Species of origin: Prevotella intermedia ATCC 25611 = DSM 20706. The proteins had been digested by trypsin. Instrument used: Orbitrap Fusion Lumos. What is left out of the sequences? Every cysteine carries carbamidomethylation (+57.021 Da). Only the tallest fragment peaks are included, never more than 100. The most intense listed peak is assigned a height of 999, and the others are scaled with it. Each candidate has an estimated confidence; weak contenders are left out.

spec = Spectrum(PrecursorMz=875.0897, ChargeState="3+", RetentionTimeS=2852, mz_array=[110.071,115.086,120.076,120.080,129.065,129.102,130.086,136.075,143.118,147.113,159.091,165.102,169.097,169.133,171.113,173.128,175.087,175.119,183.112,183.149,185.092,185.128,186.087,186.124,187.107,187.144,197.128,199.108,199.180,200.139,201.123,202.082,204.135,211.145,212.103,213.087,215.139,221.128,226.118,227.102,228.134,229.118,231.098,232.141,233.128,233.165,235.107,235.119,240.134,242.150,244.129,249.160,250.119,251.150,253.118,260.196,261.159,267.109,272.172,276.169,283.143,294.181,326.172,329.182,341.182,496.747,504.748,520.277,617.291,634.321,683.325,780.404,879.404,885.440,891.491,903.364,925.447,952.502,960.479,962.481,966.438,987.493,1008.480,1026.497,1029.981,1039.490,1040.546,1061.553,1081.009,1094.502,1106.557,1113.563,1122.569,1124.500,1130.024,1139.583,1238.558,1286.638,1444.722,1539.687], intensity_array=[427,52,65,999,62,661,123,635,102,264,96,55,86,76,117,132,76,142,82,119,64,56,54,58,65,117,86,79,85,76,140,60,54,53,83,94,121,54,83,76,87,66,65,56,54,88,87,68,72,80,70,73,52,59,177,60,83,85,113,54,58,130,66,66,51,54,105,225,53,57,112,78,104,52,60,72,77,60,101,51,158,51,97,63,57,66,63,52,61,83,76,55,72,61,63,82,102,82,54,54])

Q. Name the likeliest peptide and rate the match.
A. VM[Oxidation]HELGIETLFVSNASGGMNPEFK (99%)

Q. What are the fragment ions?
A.
H immonium: 110.071
F immonium: 120.080
y1-H2O: 129.102
y1-NH3: 130.086
y1: 147.113
b2-CH4SO: 183.112
int. SGG: 202.082
y2-H2O: 276.169
y2: 294.181
b9-H2O^2: 504.748
y4: 520.277
y5-NH3: 617.291
y5: 634.321
b6: 683.325
y8: 879.404
b8: 925.447
y9: 966.438
b9-H2O: 1008.480
b9: 1026.497
b10: 1139.583
y12: 1238.558
b11: 1286.638

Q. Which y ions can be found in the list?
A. y1, y2, y4, y5, y8, y9 and y12.

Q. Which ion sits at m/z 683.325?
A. m/z 683.325: b6, the first 6 residues (VMHELG), charge 1+.